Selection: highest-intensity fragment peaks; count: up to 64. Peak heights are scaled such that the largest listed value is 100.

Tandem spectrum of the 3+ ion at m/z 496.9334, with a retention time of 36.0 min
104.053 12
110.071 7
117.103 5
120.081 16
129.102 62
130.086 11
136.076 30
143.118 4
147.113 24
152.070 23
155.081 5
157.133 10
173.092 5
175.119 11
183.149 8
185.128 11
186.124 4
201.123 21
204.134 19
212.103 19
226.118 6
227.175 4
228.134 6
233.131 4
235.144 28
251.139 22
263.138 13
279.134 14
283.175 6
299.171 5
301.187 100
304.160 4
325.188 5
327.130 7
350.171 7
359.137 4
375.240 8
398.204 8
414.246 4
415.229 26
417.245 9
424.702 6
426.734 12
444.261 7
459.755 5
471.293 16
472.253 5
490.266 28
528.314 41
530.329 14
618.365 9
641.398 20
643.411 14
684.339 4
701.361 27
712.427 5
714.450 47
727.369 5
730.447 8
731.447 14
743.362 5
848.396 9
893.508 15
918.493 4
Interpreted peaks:
imm(M): 104.053
imm(F): 120.081
y(1)-H2O+: 129.102
y(1)-NH3+: 130.086
y(1)+: 147.113
y(2)-H2O+: 186.124
y(2)+: 204.134
y(3)-H2O+: 283.175
y(3)+: 301.187
LNP internal: 325.188
DPN internal: 327.130
PNM[Oxidation] internal: 359.137
b(3)+: 375.240
y(4)-NH3+: 398.204
y(4)+: 415.229
b(7)++: 424.702
b(4)-H2O+: 472.253
b(4)+: 490.266
y(5)+: 528.314
y(6)+: 641.398
b(6)-NH3+: 684.339
b(6)+: 701.361
b(7)+: 848.396
Putative peptide: KVFDPNM[Oxidation]ILNPGK, 99%
Modified residues: oxidation on M7; Share of listed intensity explained: 49%; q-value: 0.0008; Protein: Putative glycolate oxidase, subunit GlcD (HMP0721_1530, E6MHP5); Organism: Pseudoramibacter alactolyticus; Observed mass: 1487.778 Da

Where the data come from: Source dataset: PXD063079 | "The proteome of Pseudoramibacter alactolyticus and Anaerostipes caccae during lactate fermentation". Species in the dataset: Anaerostipes caccae and Pseudoramibacter alactolyticus. Conditions of this sample: material: cells; time: mid-exponential phase. The protein sample was treated with trypsin for digestion. Instrument and fragmentation method: Q Exactive, HCD.